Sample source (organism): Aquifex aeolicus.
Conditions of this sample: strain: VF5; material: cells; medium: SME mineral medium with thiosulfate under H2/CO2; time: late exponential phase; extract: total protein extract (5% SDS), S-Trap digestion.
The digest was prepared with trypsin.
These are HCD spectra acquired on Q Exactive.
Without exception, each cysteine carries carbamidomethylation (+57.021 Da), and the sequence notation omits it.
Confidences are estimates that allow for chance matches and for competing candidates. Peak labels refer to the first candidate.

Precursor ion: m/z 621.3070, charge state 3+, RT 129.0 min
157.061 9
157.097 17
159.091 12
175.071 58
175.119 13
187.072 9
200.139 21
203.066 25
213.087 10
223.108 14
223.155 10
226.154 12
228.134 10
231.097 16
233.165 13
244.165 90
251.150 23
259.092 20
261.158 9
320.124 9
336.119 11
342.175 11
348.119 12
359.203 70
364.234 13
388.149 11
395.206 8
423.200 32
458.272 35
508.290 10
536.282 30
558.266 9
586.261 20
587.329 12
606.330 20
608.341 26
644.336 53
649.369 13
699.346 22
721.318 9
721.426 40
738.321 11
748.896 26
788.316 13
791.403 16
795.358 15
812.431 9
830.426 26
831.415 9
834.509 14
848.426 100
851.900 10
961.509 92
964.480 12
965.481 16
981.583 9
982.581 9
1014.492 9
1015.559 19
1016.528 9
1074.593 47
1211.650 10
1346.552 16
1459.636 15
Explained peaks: 175.071 a2 | 175.119 y1 | 187.072 internal GE | 203.066 b2 | 223.155 internal IH-CO | 251.150 internal IH | 336.119 internal YGD | 342.175 y3-NH3 | 348.119 b3-H2O | 359.203 y3 | 364.234 internal IHI | 423.200 internal GDIH | 458.272 y4 | 606.330 y11++ | 644.336 y6 | 748.896 y14++ | 788.316 b7 | 791.403 y7 | 830.426 y15++ | 848.426 y8 | 961.509 y9 | 1014.492 b9 | 1074.593 y10 | 1211.650 y11
Putative peptide: DSYGDIHIIGFGEVPSR
Confidence in the match: 0.99
Molecular formula: C83H124N22O27 | Share of listed intensity explained: 53% | Bond coverage: 11 of 16 | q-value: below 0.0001 | Protein match: Cell division protein FtsA (ftsA, O66808) | Position in protein: 22-38 | Observed mass: 1860.899 Da | Order taken from the database: D1-S2, G4-I6, G12-E13, P15-S16
Probably co-isolated: EEFIIANYIK [z=2] - 259.092 b2 | 608.341 y5 | 721.426 y6 | 834.509 y7 | 981.583 y8